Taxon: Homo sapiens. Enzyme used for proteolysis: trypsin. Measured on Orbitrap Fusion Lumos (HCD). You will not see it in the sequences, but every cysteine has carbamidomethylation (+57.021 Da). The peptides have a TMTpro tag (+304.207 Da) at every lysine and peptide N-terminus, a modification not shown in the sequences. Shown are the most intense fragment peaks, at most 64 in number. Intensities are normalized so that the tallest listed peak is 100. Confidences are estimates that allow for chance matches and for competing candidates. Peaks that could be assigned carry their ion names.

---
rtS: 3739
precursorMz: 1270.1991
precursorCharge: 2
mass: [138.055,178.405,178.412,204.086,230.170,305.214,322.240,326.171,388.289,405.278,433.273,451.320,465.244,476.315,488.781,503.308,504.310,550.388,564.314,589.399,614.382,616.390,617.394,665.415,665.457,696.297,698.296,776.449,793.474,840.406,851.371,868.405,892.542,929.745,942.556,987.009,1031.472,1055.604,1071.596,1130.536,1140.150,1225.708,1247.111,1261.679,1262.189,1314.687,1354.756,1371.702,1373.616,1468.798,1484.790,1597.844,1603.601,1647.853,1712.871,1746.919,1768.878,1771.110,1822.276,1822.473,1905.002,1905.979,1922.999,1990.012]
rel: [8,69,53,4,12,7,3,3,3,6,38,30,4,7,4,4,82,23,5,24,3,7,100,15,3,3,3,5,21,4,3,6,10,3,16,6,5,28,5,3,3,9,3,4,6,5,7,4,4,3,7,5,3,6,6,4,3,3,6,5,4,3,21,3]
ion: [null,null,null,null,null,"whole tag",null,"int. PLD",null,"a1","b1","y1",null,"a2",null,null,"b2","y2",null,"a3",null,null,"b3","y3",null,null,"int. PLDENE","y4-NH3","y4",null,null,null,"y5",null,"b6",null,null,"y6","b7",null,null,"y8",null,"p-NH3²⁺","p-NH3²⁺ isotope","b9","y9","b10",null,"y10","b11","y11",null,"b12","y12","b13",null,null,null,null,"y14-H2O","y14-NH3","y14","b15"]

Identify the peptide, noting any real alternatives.
  QAIPLDENEGIYVQDVK: 99%